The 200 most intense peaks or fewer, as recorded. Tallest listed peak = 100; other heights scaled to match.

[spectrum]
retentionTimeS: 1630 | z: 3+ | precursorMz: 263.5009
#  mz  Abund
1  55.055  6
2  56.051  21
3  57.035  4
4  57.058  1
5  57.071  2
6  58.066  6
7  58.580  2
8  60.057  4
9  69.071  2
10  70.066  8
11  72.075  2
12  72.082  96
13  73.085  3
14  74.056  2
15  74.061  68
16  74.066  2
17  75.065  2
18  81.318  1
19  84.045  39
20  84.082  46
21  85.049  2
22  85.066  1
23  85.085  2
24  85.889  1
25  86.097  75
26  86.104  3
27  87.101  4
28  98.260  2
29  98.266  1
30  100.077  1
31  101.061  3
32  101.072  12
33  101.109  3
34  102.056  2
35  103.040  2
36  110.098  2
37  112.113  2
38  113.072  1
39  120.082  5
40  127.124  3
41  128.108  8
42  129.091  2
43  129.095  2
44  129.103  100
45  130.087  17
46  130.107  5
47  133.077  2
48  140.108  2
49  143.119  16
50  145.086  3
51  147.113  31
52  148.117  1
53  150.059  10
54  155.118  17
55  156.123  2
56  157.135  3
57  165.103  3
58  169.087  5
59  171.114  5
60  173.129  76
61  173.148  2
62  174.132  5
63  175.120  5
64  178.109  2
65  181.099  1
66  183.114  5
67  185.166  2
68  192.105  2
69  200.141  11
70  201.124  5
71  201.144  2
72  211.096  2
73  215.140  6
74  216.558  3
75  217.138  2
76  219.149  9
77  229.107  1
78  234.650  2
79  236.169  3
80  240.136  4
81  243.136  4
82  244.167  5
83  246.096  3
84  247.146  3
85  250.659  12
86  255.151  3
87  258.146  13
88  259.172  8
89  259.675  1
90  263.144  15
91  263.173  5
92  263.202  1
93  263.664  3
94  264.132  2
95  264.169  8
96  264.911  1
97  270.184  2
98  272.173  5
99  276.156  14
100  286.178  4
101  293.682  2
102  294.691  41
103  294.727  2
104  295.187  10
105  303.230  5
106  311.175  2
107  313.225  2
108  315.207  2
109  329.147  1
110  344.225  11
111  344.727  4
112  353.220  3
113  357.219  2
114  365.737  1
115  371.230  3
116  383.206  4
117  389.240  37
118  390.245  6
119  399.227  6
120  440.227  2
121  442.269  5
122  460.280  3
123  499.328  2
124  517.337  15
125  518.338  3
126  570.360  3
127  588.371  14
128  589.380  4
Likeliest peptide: TVAKLEK, confident, 99%
Formula: C35H65N9O11
Precursor error: +0.7 ppm
Matched intensity: 74%
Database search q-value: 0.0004
Protein match: Tropomyosin alpha-4 chain (TPM4, P67936)
Protein positions: 209-215
Species: Homo sapiens
Observed mass: 787.481 Da
Order taken from the database: none
Assigned peaks: 72.082 -> imm V, 73.085 -> imm V 13C, 74.061 -> y1++, 84.045 -> imm E-H2O, 84.082 -> imm K-NH3, 85.049 -> imm E-H2O 13C, 85.085 -> imm K-NH3 13C, 86.097 -> imm L/I, 87.101 -> imm L/I 13C, 101.109 -> imm K, 102.056 -> imm E, 129.103 -> y1-H2O, 130.087 -> y1-NH3, 130.107 -> y1-H2O 13C, 143.119 -> internal VA-CO, 147.113 -> y1, 148.117 -> y1 13C, 171.114 -> internal VA, 173.129 -> a2, 174.132 -> a2 13C, 183.114 -> b2-H2O, 200.141 -> internal AK, 201.124 -> b2, 201.144 -> internal AK 13C, 215.140 -> internal LE-CO, 243.136 -> internal LE, 244.167 -> a3, 250.659 -> y4-NH3++, 258.146 -> y2-H2O, 259.172 -> y4++, 259.675 -> y4++ 13C, 276.156 -> y2, 286.178 -> y5-NH3++, 294.691 -> y5++, 313.225 -> internal AKL, 344.225 -> y6++, 344.727 -> y6++ 13C, 371.230 -> y3-H2O, 389.240 -> y3, 390.245 -> y3 13C, 442.269 -> internal AKLE, 499.328 -> y4-H2O, 517.337 -> y4, 518.338 -> y4 13C, 570.360 -> y5-H2O, 588.371 -> y5

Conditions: The analysed material came from Homo sapiens. Digest: trypsin. These are HCD spectra acquired on Q Exactive HF.